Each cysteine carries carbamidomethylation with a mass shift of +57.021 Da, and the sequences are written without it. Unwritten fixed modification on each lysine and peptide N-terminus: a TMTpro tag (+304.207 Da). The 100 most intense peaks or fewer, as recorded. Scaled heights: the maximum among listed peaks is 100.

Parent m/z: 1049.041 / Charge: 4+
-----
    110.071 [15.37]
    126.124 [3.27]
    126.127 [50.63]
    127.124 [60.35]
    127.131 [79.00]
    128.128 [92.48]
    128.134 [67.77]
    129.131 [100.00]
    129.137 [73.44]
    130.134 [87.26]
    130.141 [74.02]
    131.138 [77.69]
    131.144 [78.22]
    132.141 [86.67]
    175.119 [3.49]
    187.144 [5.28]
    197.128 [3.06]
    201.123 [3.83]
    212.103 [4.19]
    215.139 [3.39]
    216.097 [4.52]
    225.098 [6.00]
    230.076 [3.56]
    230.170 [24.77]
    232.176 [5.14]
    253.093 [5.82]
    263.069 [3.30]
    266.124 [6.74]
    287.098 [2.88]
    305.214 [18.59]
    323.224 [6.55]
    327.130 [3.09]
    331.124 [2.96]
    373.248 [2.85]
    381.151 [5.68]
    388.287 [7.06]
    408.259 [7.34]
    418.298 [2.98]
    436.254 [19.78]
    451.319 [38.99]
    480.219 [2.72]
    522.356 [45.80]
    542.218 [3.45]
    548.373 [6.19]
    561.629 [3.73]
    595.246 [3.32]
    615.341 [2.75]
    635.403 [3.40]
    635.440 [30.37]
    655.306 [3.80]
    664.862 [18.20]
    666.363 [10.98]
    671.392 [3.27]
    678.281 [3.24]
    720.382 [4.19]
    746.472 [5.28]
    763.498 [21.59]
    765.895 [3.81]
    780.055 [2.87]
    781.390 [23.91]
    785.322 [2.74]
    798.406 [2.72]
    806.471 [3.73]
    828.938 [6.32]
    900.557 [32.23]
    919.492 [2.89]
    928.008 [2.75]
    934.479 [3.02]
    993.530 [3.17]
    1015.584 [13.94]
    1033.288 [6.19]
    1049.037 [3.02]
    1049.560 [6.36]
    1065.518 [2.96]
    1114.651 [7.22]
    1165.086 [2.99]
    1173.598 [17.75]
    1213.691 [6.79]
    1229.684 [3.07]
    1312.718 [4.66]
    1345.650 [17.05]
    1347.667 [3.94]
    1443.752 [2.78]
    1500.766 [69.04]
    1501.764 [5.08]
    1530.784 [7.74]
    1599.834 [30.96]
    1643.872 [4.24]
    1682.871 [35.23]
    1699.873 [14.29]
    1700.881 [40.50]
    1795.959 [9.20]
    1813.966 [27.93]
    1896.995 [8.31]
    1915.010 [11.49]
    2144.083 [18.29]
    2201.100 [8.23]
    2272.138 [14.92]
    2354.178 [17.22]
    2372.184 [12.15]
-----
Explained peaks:
  451.319 y1
  522.356 y2
  635.440 y3
  763.498 y4
  900.557 y5
  1015.584 y6
  1114.651 y7
  1229.684 y8
  615.341 y8 2+
  436.254 b1
  666.363 b3
  781.390 b4
  1213.691 b5
  664.862 b6 2+
  1500.766 b8
  1599.834 b9
  1700.881 b10
  1813.966 b11
  1915.010 b12
  2144.083 b14
  2201.100 b15
  2272.138 b16
  746.472 y4-NH3
  1312.718 y9-CH4SO
  1443.752 y10-CH4SO
  1530.784 y11-CH4SO
  1643.872 y12-CH4SO
  1682.871 b10-H2O
  1795.959 b11-H2O
  1896.995 b12-H2O
  408.259 a1
  1049.037 parent 4+
  187.144 internal-TI-CO
  197.128 internal-TI-H2O
  201.123 internal-VT
  215.139 internal-TI
  216.097 internal-TN
  225.098 internal-DH-CO
  230.076 internal-ND
  253.093 internal-DH
  263.069 internal-M(ox)D
  266.124 internal-HQ
  287.098 internal-NDG
  331.124 internal-TND
  381.151 internal-DHQ
  480.219 internal-VDHQ
  720.382 internal-DKDG
  110.071 immonium H
  305.214 cleaved tag
  126.124 reporter
  126.127 reporter
  127.124 reporter
  127.131 reporter
  128.128 reporter
  128.134 reporter
  129.131 reporter
  129.137 reporter
  130.134 reporter
  130.141 reporter
  131.138 reporter
  131.144 reporter
  132.141 reporter
  1501.764 b8 isotope
Sequence: MMVDKDGDVTITNDGATILSMM(ox)DVDHQIAK
Confidence in the match: tentative
Not ruled out: MMVDKDGDVTITNDGATILSM(ox)MDVDHQIAK (tentative)
Too few site-determining ions to place the modification firmly.
Protein match: T-complex protein 1 subunit epsilon (Cct5, P80316) | Organism: Mus musculus | Neutral mass: 4192.135 Da

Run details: Sample from Mus musculus. Sample details: material: chondrocytes; extract: total protein (unenriched); fraction: 03. Digested with trypsin. These spectra were measured on Orbitrap Fusion Lumos.